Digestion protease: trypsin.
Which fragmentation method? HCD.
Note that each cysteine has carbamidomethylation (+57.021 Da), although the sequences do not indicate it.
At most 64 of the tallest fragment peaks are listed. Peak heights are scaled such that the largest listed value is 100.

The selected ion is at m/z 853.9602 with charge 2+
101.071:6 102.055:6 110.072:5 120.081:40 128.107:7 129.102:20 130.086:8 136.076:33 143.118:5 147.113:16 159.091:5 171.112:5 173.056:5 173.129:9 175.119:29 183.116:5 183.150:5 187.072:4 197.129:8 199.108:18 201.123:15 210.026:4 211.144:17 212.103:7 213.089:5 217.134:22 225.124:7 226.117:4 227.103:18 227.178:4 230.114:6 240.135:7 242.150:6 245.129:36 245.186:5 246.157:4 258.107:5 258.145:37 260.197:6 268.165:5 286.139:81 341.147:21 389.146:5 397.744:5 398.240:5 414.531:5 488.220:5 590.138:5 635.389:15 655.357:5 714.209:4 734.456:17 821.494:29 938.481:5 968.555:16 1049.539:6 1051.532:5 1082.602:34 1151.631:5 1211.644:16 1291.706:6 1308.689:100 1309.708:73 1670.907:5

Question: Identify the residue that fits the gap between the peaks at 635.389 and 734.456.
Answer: The interval measures 99.067 and matches valine (V), residue mass 99.068.

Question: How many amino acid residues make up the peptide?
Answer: Length: 15 residues.

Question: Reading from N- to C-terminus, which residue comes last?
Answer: Arginine, symbol R.

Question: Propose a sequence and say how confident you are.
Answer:
- DGIIPENFSVFSLIR (prob. 99%)

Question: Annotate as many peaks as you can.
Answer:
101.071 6 ?
102.055 6 imm. E
110.072 5 ?
120.081 40 imm. F
128.107 7 ?
129.102 20 ?
130.086 8 ?
136.076 33 ?
143.118 5 internal GI-CO
147.113 16 ?
159.091 5 ?
171.112 5 internal GI
173.056 5 b2+
173.129 9 internal SL-CO
175.119 29 y1+
183.116 5 ?
183.150 5 internal IP-CO
187.072 4 ?
197.129 8 ?
199.108 18 internal PE-CO
201.123 15 internal SL
210.026 4 ?
211.144 17 internal IP
212.103 7 ?
213.089 5 ?
217.134 22 ?
225.124 7 ?
226.117 4 ?
227.103 18 internal PE
227.178 4 internal II
230.114 6 ?
240.135 7 ?
242.150 6 ?
245.129 36 ?
245.186 5 ?
246.157 4 ?
258.107 5 ?
258.145 37 a3+
260.197 6 ?
268.165 5 ?
286.139 81 b3+
341.147 21 internal PEN
389.146 5 ?
397.744 5 ?
398.240 5 ?
414.531 5 ?
488.220 5 ?
590.138 5 ?
635.389 15 y5+
655.357 5 ?
714.209 4 ?
734.456 17 y6+
821.494 29 y7+
938.481 5 ?
968.555 16 y8+
1049.539 6 ?
1051.532 5 ?
1082.602 34 y9+
1151.631 5 ?
1211.644 16 y10+
1291.706 6 ?
1308.689 100 y11+
1309.708 73 ?
1670.907 5 ?